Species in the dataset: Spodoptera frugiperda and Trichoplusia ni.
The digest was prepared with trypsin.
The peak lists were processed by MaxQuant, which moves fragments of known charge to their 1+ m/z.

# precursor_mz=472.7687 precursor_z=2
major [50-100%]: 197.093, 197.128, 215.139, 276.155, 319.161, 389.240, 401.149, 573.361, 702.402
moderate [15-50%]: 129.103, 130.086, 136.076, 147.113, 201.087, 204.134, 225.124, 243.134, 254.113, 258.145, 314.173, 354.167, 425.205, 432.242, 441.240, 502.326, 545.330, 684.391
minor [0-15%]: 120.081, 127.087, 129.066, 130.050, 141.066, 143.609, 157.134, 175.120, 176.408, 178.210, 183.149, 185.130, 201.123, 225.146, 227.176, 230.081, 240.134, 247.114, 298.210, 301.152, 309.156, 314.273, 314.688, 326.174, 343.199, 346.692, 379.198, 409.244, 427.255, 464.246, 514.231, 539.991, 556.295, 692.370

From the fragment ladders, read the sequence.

In neutral form, the 2+ precursor at m/z 472.7687 has a mass of 943.523 Da.

Reading from the C-terminal end, the y series starts at water plus a proton (19.018):
y1 147.113: +128.095 = K
y2 276.155: +129.042 = E
y3 389.240: +113.085 = L/I
y4 502.326: +113.086 = L/I
y5 573.361: +71.035 = A
y6 702.402: +129.041 = E
Beyond the last y ion, up to the whole peptide (MH+): 242.13 = possibly E + L/I, or K + N

b series from the N-terminal end, starting value H+ (1.007):
b2 243.134: +242.127 = possibly E + L/I, or K + N
b? 556.295: +313.161 = a stretch that the mass alone does not identify
(MH+ - H2O) less the final b ion: 370.22 = a stretch that the mass alone does not identify

From these steps alone: [242.127]EALLEK. Any L could be I.

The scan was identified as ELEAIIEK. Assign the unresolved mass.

242.127 = EL (calculated 242.127)
Peptide mass: 943.523 Da (calculated).

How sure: confident
Fragment ions:
| m/z | ion |
|---|---|
| 702.402 | y6 |
| 389.240 | y3 |
| 573.361 | y5 |
| 215.139 | a2 |
| 276.155 | y2 |
| 354.167 | b3-H2O |
| 147.113 | y1 |
| 684.391 | y6-H2O |
| 258.145 | y2-H2O |
| 225.124 | b2-H2O |
| 129.103 | y1-H2O |
| 502.326 | y4 |
| 425.205 | b4-H2O |
| 314.173 | internal-LEA |
| 243.134 | b2 |
| 201.087 | internal-EA |
| 130.086 | y1-NH3 |
| 185.130 | internal-AI |
| 427.255 | internal-LEAI |
| 157.134 | internal-AI-CO |
| 227.176 | internal-II |
| 556.295 | b5 |